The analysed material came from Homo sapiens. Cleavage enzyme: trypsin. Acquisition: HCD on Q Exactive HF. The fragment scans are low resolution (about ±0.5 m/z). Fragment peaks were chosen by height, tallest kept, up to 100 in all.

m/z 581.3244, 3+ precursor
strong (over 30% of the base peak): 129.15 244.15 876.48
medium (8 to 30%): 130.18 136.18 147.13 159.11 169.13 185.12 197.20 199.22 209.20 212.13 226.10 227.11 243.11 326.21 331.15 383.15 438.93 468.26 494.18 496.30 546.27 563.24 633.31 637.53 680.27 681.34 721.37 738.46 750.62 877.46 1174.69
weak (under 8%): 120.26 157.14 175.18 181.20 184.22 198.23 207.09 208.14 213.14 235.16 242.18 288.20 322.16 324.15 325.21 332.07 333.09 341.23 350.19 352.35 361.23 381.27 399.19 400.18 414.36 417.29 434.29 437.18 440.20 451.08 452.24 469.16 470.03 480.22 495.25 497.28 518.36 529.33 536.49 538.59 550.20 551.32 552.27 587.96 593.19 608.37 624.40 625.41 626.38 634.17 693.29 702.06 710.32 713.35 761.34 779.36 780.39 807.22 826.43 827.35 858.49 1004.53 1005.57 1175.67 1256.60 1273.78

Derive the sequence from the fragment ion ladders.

With m/z 581.3244 and charge 3+, the precursor has a neutral mass of 1740.951 Da.

Starting from water plus a proton (19.018), the y series reads from the C-terminus:
y1 147.13: +128.11 = K/Q
y2 244.15: +97.02 = P
y3 331.15: +87.00 = S
y4 494.18: +163.03 = Y
y5 680.27: +186.09 = W
y6 779.36: +99.09 = V
y7 876.48: +97.12 = P
y8 1004.53: +128.05 = K/Q
y10 1174.69: +170.16 = tentatively A + V, or G + L/I, order unknown
y11 1273.78: +99.09 = V
What remains between the final y ion and the whole peptide (MH+)? 468.18 = residues not identified by this step

b series read N-terminus first; origin at a proton (1.007):
b2 243.11: +242.10 = tentatively E + L/I, or K/Q + N, order unknown
b(n) 738.46: +495.35 = residues not identified by this step

b 243.11 plus y 1273.78 differs from the neutral mass plus two protons by 226.08 = tentatively E + P, or L/I + L/I, order unknown

Together the steps give <242.10><226.08>V<170.16>(K/Q)PVWYSP(K/Q), with each open stretch written as its mass.

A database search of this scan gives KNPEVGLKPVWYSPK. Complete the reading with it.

KN accounts for the 242.10 gap (calc. 242.138).
PE accounts for the 226.08 gap (calc. 226.095).
GL accounts for the 170.16 gap (calc. 170.106).
The peptide's calculated mass is 1740.956 Da.

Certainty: very strong
Marked peaks: 147.13 y1; 244.15 y2; 331.15 y3; 494.18 y4; 680.27 y5; 779.36 y6; 876.48 y7; 438.93 y7 2+; 1004.53 y8; 1174.69 y10; 587.96 y10 2+; 1273.78 y11; 637.53 y11 2+; 702.06 y12 2+; 468.26 y12 3+; 750.62 y13 2+; 243.11 b2; 738.46 b7; 129.15 y1-H2O; 227.11 y2-NH3; 761.34 y6-H2O; 721.37 b7-NH3; 226.10 b2-NH3 or y2-H2O; 136.18 imm. Y; 159.11 imm. W; 681.34 y5 isotope; 877.46 y7 isotope; 1005.57 y8 isotope; 1175.67 y10 isotope